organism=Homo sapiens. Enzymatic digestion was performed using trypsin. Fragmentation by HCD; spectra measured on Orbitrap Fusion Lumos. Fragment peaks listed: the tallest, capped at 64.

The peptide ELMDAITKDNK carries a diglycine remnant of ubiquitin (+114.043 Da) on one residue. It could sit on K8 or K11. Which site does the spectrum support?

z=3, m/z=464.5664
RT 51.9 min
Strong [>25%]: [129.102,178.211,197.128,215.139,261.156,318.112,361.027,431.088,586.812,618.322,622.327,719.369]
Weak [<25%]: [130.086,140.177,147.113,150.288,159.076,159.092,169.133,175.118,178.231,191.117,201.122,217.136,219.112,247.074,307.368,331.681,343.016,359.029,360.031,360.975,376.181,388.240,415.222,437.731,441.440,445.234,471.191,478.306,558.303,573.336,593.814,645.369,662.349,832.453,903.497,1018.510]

K8 bears the modification, and the peptide is ELMDAITK(gg)DNK. The ion evidence from y1 at 147.113 and y3 at 376.181 matches a modified K8 and not a modification on K11.

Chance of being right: 99%
Labelled peaks:
* 719.369 = y5
* 261.156 = y2
* 318.112 = int MDA
* 129.102 = y1-H2O
* 215.139 = a2
* 618.322 = y4
* 1018.510 = y8
* 832.453 = y6
* 471.191 = b4-H2O
* 376.181 = y3
* 147.113 = y1
* 903.497 = y7
* 130.086 = y1-NH3